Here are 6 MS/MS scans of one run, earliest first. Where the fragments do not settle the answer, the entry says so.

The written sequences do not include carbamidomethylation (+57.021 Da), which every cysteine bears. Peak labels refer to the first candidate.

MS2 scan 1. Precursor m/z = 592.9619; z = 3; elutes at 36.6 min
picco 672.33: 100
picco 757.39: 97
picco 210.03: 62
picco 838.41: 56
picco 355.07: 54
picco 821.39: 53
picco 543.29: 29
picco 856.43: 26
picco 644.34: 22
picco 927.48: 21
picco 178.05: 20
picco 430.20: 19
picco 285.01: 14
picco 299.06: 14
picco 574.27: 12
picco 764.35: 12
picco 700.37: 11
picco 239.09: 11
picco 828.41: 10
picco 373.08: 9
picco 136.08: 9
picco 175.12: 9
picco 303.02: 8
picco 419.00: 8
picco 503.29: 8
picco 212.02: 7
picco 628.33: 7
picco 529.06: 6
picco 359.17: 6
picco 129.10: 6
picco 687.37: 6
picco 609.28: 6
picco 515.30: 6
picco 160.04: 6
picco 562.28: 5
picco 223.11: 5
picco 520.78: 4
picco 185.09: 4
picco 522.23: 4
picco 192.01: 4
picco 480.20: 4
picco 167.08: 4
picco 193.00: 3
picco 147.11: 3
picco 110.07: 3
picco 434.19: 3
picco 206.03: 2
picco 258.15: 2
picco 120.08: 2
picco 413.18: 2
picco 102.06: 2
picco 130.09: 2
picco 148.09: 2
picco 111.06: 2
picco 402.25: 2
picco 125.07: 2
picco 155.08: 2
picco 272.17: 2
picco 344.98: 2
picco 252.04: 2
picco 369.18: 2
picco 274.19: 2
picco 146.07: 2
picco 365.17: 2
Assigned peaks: 175.12 y1, 274.19 y2, 402.25 y3, 503.29 y4, 821.39 y7, 359.17 b3, 430.20 b4, 543.29 b5, 672.33 b6, 856.43 b8, 700.37 y6-CH4SO, 757.39 y7-CH4SO, 413.18 b4-NH3, 838.41 b8-H2O, 644.34 a6, 102.06 E immonium
Proposed sequence: RSDALEPSVGNM[Oxidation]TQVR as its M+1 isotope (confidence 99%)
Modifications: oxidation on M12; Chemical formula: C71H122N24O27S; Matched intensity: 53%; Protein match: ditrans,polycis-polyprenyl diphosphate synthase [(2E,6E)-farnesyldiphosphate specific] (CHLRE_17g699650v5, A0A2K3CNU5); Observed mass: 1775.864 Da (M+1 peak)

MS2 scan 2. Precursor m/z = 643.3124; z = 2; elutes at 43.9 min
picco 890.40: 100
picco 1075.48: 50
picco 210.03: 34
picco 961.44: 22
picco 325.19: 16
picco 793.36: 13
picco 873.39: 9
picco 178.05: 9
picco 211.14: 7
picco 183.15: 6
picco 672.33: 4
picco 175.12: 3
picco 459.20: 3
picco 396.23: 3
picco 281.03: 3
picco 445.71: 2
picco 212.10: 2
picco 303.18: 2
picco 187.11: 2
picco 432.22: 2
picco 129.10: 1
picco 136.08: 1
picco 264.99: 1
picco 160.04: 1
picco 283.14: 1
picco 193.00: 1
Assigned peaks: 175.12 y1, 303.18 y2, 432.22 y3, 793.36 y6, 890.40 y7, 445.71 y7 2+, 961.44 y8, 1075.48 y9, 211.14 b2, 325.19 b3, 396.23 b4, 873.39 y7-NH3, 183.15 a2, 283.14 internal NAP, 459.20 internal PTME
Proposed sequence: [Delta:H(2)C(2)]-LANAPTMEEQR (confidence 80%); or anything else (confidence 20%)
Observed mass: 1284.610 Da

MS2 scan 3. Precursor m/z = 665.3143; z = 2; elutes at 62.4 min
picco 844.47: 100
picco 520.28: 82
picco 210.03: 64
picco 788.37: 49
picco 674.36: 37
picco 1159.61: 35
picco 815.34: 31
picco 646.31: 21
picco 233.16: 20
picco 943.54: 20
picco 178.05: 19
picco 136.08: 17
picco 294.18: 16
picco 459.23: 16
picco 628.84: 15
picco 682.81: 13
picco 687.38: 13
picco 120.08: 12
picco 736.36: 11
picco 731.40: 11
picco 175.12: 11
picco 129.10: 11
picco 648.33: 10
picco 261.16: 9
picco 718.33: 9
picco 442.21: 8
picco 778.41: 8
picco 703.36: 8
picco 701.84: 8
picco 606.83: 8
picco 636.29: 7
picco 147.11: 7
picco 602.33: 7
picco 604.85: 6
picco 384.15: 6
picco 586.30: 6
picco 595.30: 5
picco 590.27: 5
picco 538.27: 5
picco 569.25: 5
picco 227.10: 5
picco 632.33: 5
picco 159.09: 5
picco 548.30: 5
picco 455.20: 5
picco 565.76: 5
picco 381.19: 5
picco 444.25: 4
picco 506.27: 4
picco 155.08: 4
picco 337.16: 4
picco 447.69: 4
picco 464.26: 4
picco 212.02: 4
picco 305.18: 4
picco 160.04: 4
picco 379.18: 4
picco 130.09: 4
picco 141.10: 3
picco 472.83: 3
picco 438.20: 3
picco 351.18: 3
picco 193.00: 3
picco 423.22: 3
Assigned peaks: 147.11 y1, 294.18 y2, 423.22 y3, 520.28 y4, 261.16 b2, 129.10 y1-H2O, 130.09 y1-NH3, 718.33 y6-H2O, 233.16 a2, 120.08 F immonium
Proposed sequence: FLANM[Oxidation]TDPEFK as its M+1 isotope (confidence 99%)
Modifications: oxidation on M5; Chemical formula: C60H89N13O19S; Matched intensity: 20%; Protein match: cGMP-dependent protein kinase (CPKG1, Q695H0); Observed mass: 1328.614 Da (M+1 peak)

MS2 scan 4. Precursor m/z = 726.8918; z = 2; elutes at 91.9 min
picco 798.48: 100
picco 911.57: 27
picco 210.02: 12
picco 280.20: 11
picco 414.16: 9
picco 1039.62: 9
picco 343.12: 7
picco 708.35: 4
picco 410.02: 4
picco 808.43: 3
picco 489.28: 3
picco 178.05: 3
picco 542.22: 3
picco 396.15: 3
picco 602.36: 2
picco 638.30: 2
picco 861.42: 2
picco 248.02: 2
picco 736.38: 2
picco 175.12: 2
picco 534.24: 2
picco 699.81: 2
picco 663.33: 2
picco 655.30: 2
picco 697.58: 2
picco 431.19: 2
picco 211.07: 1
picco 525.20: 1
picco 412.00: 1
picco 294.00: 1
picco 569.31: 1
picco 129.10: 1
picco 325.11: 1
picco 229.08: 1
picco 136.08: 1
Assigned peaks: 175.12 y1, 489.28 y5, 602.36 y6, 798.48 y8, 911.57 y9, 1039.62 y10, 229.08 b2, 343.12 b3, 414.16 b4, 542.22 b5, 655.30 b6, 211.07 b2-H2O, 325.11 b3-H2O, 396.15 b4-H2O, 525.20 b5-NH3
Proposed sequence: [Acetyl]-ADNAQLPVIGSAVR (confidence 80%); or anything else (confidence 20%)
Observed mass: 1451.769 Da

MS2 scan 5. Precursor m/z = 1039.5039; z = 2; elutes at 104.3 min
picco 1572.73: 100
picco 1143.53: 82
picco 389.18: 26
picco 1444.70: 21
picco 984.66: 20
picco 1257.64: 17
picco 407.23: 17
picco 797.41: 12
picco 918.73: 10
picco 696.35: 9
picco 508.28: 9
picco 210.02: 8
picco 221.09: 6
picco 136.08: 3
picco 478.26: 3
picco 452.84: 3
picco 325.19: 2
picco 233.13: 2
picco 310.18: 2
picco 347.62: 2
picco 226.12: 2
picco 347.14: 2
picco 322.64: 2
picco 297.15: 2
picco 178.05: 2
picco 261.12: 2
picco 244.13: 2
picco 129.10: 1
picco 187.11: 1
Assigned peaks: 310.18 y2, 407.23 y3, 508.28 y4, 696.35 y6, 797.41 y7, 1143.53 y10, 1444.70 y13, 1572.73 y15, 221.09 b2, 129.10 y1-H2O, 389.18 b4-H2O, 187.11 internal VS, 226.12 internal GVS-H2O, 233.13 internal PY-CO, 244.13 internal GVS, 261.12 internal PY, 347.14 internal GW[Dioxidation]A, 136.08 Y immonium
Proposed sequence: YGVSVGASTLGW[Dioxidation]ATSTTPYK (confidence 40%); or anything else (confidence 60%)
Observed mass: 2076.993 Da

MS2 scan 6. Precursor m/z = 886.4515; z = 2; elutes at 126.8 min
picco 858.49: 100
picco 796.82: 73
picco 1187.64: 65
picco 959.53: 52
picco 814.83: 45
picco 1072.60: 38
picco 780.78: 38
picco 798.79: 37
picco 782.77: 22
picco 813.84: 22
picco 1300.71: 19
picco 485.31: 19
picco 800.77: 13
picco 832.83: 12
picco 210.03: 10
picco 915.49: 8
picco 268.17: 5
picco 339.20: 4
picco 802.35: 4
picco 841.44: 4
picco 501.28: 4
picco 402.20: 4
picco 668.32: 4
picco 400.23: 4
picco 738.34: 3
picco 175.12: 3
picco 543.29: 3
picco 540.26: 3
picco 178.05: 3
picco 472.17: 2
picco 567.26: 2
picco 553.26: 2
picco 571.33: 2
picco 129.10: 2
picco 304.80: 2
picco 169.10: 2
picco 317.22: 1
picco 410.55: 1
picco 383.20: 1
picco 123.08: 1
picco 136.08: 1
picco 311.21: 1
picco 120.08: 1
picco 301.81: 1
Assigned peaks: 175.12 y1, 400.23 y4, 501.28 y5, 858.49 y8, 959.53 y9, 1072.60 y10, 1187.64 y11, 1300.71 y12, 472.17 b7, 383.20 y4-NH3, 169.10 internal PA, 120.08 F immonium
Proposed sequence: GGAN[Deamidated]GGGLDLTPFLTGPAR (confidence 90%)
Modifications: deamidation on N4; Chemical formula: C77H122N22O26; Matched intensity: 45%; Observed mass: 1770.888 Da

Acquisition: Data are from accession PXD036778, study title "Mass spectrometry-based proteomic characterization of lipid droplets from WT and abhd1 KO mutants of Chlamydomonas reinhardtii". The sample analysed here came from Chlamydomonas reinhardtii. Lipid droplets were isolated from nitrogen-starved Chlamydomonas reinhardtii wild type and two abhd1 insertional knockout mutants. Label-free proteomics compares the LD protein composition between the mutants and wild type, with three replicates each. Lipid droplets isolated by sucrose gradient flotation from French-press lysed N-starved cells, detergent and salt washed, trypsin digested, nanoLC-MS/MS on Q Exactive HF, label-free. Sample conditions: material: isolated lipid droplets; treatment: nitrogen starvation; genotype: wild type. Proteins were cut into peptides with trypsin. Instrument of acquisition: Q Exactive HF.